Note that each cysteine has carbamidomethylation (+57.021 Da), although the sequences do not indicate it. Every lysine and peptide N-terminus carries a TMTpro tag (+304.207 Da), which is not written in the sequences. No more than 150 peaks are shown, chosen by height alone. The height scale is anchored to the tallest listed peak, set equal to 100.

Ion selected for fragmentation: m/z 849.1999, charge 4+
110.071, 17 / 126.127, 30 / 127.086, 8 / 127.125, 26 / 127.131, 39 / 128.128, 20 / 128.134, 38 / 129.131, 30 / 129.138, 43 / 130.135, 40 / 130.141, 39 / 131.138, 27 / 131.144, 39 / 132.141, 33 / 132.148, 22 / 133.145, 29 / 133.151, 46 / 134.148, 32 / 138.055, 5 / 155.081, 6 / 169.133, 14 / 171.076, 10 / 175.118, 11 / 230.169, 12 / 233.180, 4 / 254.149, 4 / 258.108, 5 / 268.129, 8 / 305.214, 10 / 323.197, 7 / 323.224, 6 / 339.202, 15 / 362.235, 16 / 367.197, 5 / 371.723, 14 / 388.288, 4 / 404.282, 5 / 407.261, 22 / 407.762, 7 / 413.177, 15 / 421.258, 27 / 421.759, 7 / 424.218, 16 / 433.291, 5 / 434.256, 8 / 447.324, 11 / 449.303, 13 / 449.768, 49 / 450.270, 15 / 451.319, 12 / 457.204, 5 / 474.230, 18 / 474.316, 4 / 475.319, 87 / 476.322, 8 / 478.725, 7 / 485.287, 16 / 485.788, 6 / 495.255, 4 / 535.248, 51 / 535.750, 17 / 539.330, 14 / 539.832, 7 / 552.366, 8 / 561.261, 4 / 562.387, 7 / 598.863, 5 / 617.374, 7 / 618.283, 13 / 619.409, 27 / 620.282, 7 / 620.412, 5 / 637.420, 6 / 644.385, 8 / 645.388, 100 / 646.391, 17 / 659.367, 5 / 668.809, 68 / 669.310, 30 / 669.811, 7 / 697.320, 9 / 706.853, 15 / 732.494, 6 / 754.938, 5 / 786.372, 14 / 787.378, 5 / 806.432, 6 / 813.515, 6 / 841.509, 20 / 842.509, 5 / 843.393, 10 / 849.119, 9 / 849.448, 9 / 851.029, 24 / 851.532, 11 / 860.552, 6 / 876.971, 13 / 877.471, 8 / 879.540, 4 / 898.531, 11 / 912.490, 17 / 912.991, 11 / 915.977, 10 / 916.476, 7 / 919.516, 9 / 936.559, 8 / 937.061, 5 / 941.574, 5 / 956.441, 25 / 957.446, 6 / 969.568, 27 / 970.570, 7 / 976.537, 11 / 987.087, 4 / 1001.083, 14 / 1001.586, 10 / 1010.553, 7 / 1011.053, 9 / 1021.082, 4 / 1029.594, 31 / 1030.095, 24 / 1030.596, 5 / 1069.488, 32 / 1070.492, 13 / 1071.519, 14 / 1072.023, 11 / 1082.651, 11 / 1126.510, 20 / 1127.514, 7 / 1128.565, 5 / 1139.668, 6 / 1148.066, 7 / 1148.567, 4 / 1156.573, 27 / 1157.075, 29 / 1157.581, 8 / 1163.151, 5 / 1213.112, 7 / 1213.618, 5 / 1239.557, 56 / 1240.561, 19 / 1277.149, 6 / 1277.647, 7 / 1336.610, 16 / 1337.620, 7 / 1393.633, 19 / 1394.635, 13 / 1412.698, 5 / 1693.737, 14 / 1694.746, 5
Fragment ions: 175.118 -> y1; 474.230 -> y4; 561.261 -> y5; 618.283 -> y6; 786.372 -> y8; 843.393 -> y9; 956.441 -> y10; 478.725 -> y10++; 1069.488 -> y11; 535.248 -> y11++; 1126.510 -> y12; 1239.557 -> y13; 620.282 -> y13++; 1071.519 -> y19++; 1156.573 -> y21++; 1213.112 -> y22++; 1277.149 -> y24++; 362.235 -> b1; 475.319 -> b2; 645.388 -> b4; 841.509 -> b6; 898.531 -> b7; 969.568 -> b8; 1082.651 -> b9; 1139.668 -> b10; 1163.151 -> b19++; 457.204 -> y4-NH3; 1148.066 -> y21-NH3++; 447.324 -> a2; 813.515 -> a6; 941.574 -> a8; 127.086 -> int. GP-CO; 155.081 -> int. GP; 171.076 -> int. P(ox)G; 254.149 -> int. GPV; 258.108 -> int. GSP(ox); 268.129 -> int. P(ox)GP; 367.197 -> int. P(ox)GPV; 424.218 -> int. P(ox)GPVG; 495.255 -> int. P(ox)GPVGA; 305.214 -> intact tag; 126.127 -> tag reporter; 127.125 -> tag reporter; 127.131 -> tag reporter; 128.128 -> tag reporter; 128.134 -> tag reporter; 129.131 -> tag reporter; 129.138 -> tag reporter; 130.135 -> tag reporter; 130.141 -> tag reporter; 131.138 -> tag reporter; 131.144 -> tag reporter; 132.141 -> tag reporter; 132.148 -> tag reporter; 133.145 -> tag reporter; 133.151 -> tag reporter; 134.148 -> tag reporter; 476.322 -> b2 iso1; 535.750 -> y11++ iso1; 646.391 -> b4 iso1; 787.378 -> y8 iso1; 842.509 -> b6 iso1; 957.446 -> y10 iso1; 970.570 -> b8 iso1; 1070.492 -> y11 iso1; 1072.023 -> y19++ iso1; 1127.514 -> y12 iso1; 1148.567 -> y21-NH3++ iso1; 1157.075 -> y21++ iso1; 1157.581 -> y21++ iso2; 1213.618 -> y22++ iso1; 1240.561 -> y13 iso1; 1277.647 -> y24++ iso1
Peptide: GLP(ox)GPVGALGLKGNEGP(ox)P(ox)GP(ox)P(ox)GPAGSP(ox)GER
Probability correct: 0.75
Next best: something else, probability 0.25
Neutral mass: 3392.770 Da

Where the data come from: Source species: Homo sapiens. Proteins were digested with trypsin. The instrument in this experiment was Orbitrap Exploris 480; ions were fragmented by HCD.